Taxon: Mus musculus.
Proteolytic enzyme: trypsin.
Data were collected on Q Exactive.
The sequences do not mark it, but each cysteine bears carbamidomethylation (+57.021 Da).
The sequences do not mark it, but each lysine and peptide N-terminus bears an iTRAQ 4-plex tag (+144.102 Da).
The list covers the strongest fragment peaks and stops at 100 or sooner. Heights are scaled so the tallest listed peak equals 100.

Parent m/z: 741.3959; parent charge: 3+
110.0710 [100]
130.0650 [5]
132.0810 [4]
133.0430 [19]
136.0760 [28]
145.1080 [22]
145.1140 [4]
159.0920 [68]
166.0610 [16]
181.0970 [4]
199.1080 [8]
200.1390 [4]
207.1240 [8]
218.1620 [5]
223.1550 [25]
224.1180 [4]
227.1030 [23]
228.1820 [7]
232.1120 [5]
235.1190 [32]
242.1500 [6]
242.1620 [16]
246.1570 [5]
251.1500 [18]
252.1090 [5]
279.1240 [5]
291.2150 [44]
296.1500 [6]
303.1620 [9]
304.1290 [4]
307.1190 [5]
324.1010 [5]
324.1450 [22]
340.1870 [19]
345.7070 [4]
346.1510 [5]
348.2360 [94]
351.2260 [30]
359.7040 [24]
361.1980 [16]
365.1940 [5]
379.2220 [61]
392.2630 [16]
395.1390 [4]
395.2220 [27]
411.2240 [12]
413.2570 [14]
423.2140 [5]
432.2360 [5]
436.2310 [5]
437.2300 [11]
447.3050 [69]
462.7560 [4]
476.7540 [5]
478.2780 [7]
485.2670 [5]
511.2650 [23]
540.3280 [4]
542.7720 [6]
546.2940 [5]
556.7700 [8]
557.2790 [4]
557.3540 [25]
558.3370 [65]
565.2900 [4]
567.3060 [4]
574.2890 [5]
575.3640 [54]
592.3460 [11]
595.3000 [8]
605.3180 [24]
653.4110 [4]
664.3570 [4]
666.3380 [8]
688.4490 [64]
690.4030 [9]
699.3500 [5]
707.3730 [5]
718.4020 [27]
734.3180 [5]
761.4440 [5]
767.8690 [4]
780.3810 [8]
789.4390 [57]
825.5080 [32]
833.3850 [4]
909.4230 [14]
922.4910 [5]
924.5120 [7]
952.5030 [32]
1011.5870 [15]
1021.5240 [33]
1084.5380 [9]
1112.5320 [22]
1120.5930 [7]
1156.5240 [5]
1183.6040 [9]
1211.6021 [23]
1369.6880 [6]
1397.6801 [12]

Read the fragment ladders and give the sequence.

For the precursor at m/z 741.3959 in charge state 3+, the neutral mass is 2221.166 Da.

The y ions, taken from the C-terminus, build up from water plus a proton (19.018):
y1 291.2150: +272.1972 = K(+144.10)
y2 348.2360: +57.0210 = G
y3 447.3050: +99.0690 = V
y4 575.3640: +128.0590 = Q
y5 688.4490: +113.0850 = L/I
y6 825.5080: +137.0590 = H
y7 1011.5870: +186.0790 = W
Gap from the last y ion to MH+: 1210.59 = an unassigned stretch

Take a proton (1.007) as the start and read the b series from the N-terminus:
b1 242.1620: +241.1547 = P with the terminal +144.10
b2 379.2220: +137.0600 = H
b4 605.3180: +226.0960 = a gap, perhaps E + P
b5 718.4020: +113.0840 = L/I
b6 789.4390: +71.0370 = A
b7 952.5030: +163.0640 = Y
b8 1112.5320: +160.0290 = C(+57.02)
b9 1211.6021: +99.0701 = V
b10 1397.6801: +186.0780 = W

Partial sequence: PH[226.0960 Da]LAYCVWHLQVGK. Any L could be I.

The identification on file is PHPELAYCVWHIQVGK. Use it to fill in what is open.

226.0960 Da is PE, whose residues add up to 226.095.
Total: 2221.171 Da calculated, 2221.166 Da from the precursor.

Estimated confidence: confident
Peak labels: 110.0710 = imm. H | 133.0430 = imm. C(cam) | 136.0760 = imm. Y | 145.1080 = cleaved tag | 159.0920 = imm. W | 199.1080 = int PE-CO | 207.1240 = int HP-CO | 223.1550 = int HI-CO | 227.1030 = int PE | 235.1190 = int HP | 242.1500 = int IQ | 242.1620 = b1 | 251.1500 = int HI | 291.2150 = y1 | 296.1500 = int WH-CO | 303.1620 = b4++ | 324.1010 = int YC | 324.1450 = int WH | 340.1870 = int PEL | 348.2360 = y2 | 351.2260 = a2 | 359.7040 = b5++ | 379.2220 = b2 | 395.1390 = int AYC | 395.2220 = b6++ | 411.2240 = int PELA | 413.2570 = y6++ | 423.2140 = int VWH | 437.2300 = int WHI | 447.3050 = y3 | 476.7540 = b7++ | 478.2780 = int HIQV | 556.7700 = b8++ | 557.3540 = y4-H2O | 558.3370 = y4-NH3 | 565.2900 = int WHIQ | 574.2890 = int PELAY | 575.3640 = y4 | 605.3180 = b4 | 688.4490 = y5 | 690.4030 = a5 | 699.3500 = b10++ | 718.4020 = b5 | 734.3180 = int PELAYC | 761.4440 = a6 | 767.8690 = b11++ | 789.4390 = b6 | 825.5080 = y6 | 922.4910 = y14++ | 924.5120 = a7 | 952.5030 = b7 | 1011.5870 = y7 | 1084.5380 = a8 | 1112.5320 = b8 | 1183.6040 = a9 | 1211.6021 = b9 | 1369.6880 = a10 | 1397.6801 = b10